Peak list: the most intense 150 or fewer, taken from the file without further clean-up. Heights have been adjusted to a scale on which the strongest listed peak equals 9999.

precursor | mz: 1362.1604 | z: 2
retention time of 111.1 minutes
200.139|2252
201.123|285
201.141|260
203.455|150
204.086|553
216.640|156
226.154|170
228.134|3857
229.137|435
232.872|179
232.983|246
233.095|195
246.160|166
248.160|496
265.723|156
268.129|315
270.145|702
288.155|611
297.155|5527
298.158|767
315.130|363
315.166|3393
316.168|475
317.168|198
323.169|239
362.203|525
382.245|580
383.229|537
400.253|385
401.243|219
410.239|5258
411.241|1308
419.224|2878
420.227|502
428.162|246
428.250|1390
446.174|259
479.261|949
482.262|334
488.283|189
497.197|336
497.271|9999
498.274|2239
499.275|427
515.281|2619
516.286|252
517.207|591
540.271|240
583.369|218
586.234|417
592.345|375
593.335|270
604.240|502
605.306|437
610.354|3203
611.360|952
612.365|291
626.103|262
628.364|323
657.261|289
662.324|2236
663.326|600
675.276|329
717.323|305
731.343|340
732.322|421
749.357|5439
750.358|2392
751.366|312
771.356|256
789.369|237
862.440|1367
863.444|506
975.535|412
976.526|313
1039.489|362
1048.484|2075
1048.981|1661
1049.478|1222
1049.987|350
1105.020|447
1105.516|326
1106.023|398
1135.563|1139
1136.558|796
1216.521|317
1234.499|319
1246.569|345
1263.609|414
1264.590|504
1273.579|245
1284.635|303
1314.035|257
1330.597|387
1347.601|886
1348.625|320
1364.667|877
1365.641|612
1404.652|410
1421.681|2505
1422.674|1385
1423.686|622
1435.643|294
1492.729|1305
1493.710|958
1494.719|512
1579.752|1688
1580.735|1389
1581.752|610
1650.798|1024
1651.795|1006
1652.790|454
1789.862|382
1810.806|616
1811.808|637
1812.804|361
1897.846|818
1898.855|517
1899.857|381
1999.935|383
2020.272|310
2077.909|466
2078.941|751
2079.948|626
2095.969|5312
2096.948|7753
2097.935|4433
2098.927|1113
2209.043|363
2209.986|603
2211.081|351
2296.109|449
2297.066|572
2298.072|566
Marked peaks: y(2)+ +TK at 248.160; y(3)+ +N at 362.203; y(4)+ +G at 419.224; y(5)+ +W at 605.306; y(6)+ +G at 662.324; y(7)+ +S at 749.357; y(8)+ +I at 862.440; y(9)+ +L at 975.535; y(10)+ +C[Carbamidomethyl] at 1135.563; y(11)+ +Q at 1263.609; y(12)+ +T at 1364.667; y(13)+ +G at 1421.681; y(14)+ +A at 1492.729; y(15)+ +S at 1579.752; y(16)+ +A at 1650.798; y(17)+ +C[Carbamidomethyl] at 1810.806; y(18)+ +S at 1897.846; y(20)+ +PT at 2095.969; y(20)++ at 1048.484; y(21)+ +L at 2209.043; y(21)++ at 1105.020; b(2)+ +[Carbamidomethyl]-VA at 228.134; b(3)+ +S at 315.166; b(4)+ +I at 428.250; b(5)+ +S at 515.281; b(6)+ +L at 628.364; y(7)-H2O+ at 731.343; y(7)-NH3+ at 732.322; y(13)-NH3+ at 1404.652; y(20)-NH3+ at 2078.941; b(3)-H2O+ at 297.155; b(4)-H2O+ at 410.239; b(5)-H2O+ at 497.271; b(6)-H2O+ at 610.354; b(13)-H2O+ at 1284.635; a(2)+ at 200.139; a(4)+ at 400.253; SI internal at 201.123; SIS-H2O internal at 270.145; SIS internal at 288.155; PTSC[Carbamidomethyl]A internal at 517.207; PTSC[Carbamidomethyl]AS internal at 604.240; a(2)+ isotope at 201.141; b(2)+ isotope at 229.137; b(3)-H2O+ isotope at 298.158; b(3)+ isotope at 316.168; b(3)+ 2nd isotope at 317.168; b(4)-H2O+ isotope at 411.241; y(4)+ isotope at 420.227; b(5)-H2O+ isotope at 498.274; b(5)-H2O+ 2nd isotope at 499.275; b(5)+ isotope at 516.286; b(6)-H2O+ isotope at 611.360; b(6)-H2O+ 2nd isotope at 612.365; y(6)+ isotope at 663.326; y(7)+ isotope at 750.358; y(7)+ 2nd isotope at 751.366; y(8)+ isotope at 863.444; y(20)++ isotope at 1048.981; y(20)++ 2nd isotope at 1049.478; y(20)++ 3rd isotope at 1049.987; y(21)++ isotope at 1105.516; y(21)++ 2nd isotope at 1106.023; y(10)+ isotope at 1136.558; y(13)+ isotope at 1422.674; y(13)+ 2nd isotope at 1423.686; y(16)+ isotope at 1651.795; y(16)+ 2nd isotope at 1652.790; y(17)+ isotope at 1811.808; y(17)+ 2nd isotope at 1812.804; y(18)+ isotope at 1898.855; y(18)+ 2nd isotope at 1899.857; y(20)-NH3+ isotope at 2079.948
Match: [Carbamidomethyl]-VASISLPTSC[Carbamidomethyl]ASAGTQC[Carbamidomethyl]LISGWGNTK
Confidence in the match: 0.75

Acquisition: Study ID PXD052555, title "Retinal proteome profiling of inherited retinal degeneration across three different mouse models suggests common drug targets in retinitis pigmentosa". This one is from Mus musculus. Sample details: material: retina; genotype: wild type; health: healthy; time: postnatal day 38; setting: dark rearing to postnatal day 28, then cyclic light rearing for 9 days; sex: male. The protease here was trypsin. How were the spectra acquired? On Q Exactive, using HCD.